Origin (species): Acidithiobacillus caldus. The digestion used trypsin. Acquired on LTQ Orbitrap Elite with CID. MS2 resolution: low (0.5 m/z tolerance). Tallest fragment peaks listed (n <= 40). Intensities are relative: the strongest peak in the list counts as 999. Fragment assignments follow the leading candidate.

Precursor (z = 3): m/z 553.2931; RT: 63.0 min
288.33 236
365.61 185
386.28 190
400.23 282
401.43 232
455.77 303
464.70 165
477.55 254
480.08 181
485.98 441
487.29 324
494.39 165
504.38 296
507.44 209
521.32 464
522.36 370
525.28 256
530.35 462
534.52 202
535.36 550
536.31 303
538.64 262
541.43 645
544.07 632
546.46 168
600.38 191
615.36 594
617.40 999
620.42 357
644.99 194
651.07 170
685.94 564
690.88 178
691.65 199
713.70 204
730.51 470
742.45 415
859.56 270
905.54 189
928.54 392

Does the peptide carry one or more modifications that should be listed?
None.

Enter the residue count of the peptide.
The peptide is 14 residues long.

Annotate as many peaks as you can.
288.33,y2 +IR
530.35,y4 +EL
617.40,y5 +S
730.51,y6 +I
859.56,y7 +E
615.36,b5
400.23,b7^2 +PS
928.54,b8 +E
521.32,b9^2 +I
685.94,b12^2 +SEL
742.45,b13^2 +I
600.38,y5-NH3
455.77,b8-H2O^2
620.42,b11-H2O^2

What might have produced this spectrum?
MQQLNPSEISELIR, probability 99%

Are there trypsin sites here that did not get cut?
It has none.

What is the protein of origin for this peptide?
ATP synthase subunit alpha (atpA, A0A1E7YX58), residues 1 to 14.